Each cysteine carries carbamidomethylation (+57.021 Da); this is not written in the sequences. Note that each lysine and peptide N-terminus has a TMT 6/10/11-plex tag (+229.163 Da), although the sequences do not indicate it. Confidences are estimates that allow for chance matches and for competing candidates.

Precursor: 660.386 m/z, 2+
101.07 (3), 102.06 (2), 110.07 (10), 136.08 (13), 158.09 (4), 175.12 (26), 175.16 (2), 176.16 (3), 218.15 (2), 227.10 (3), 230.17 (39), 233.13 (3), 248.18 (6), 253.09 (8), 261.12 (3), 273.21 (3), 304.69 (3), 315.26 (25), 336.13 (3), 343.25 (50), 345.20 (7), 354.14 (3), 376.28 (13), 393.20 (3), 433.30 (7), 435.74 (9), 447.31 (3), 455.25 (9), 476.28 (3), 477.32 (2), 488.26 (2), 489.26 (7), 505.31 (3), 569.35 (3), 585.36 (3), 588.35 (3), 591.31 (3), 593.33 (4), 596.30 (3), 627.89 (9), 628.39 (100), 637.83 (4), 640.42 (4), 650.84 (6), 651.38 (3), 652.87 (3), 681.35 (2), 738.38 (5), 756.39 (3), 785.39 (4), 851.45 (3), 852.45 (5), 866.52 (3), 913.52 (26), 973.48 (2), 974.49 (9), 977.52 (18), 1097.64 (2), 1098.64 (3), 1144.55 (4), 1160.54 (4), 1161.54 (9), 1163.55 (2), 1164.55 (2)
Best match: IPEVM(ox)EK, very likely, 90%
PTMs: oxidation on M5; Chemical formula: C53[13C]8H104N10[15N]2O17S; Calculated monoisotopic mass: 1318.7572 Da; From protein: L-seryl-tRNA(Sec) selenium transferase (selA, A0ABX6NFL0); Taxon: Oceanidesulfovibrio marinus; Precursor neutral mass: 1318.757 Da; Order taken from the database: P2-E3, V4-M5
Peak identities:
102.06: Imm-E
230.17: whole tag
315.26: a1
343.25: b1
376.28: y1
489.26: y6²⁺
505.31: y2
569.35: b3
588.35: y3-CH4SO
628.39: precursor-CH4SO²⁺
651.38: precursor-H2O²⁺
913.52: y6-CH4SO
977.52: y6

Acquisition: The sample under study is from Oceanidesulfovibrio marinus. The proteins underwent trypsin digestion. Which instrument and fragmentation? Q Exactive Plus and HCD.